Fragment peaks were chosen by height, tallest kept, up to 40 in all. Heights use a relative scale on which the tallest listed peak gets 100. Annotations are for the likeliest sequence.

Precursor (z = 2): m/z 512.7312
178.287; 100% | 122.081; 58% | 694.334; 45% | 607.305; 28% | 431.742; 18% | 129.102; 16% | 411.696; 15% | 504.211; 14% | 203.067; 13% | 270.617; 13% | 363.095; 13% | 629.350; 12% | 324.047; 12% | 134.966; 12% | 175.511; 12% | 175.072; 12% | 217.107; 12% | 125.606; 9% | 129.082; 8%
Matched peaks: 607.305 y7; 694.334 y8 +S; 411.696 y9^2+ +Q; 203.067 b2 +DS; 129.102 y1-H2O; 175.072 a2; 504.211 parent-NH3^2+
Sequences that fit:
#1 DSQSGGSTASK	90%
Mods: none
Elemental formula: C38H65N13O20
From protein: Putative ATP-dependent RNA helicase Pl10 (D1Pas1, P16381)
Residues: 25-35
Species: Mus musculus
Precursor neutral mass: 1023.448 Da

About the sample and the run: This sample is of Mus musculus origin. enzyme=trypsin. MS2 spectra: HCD, acquired on LTQ Orbitrap Elite.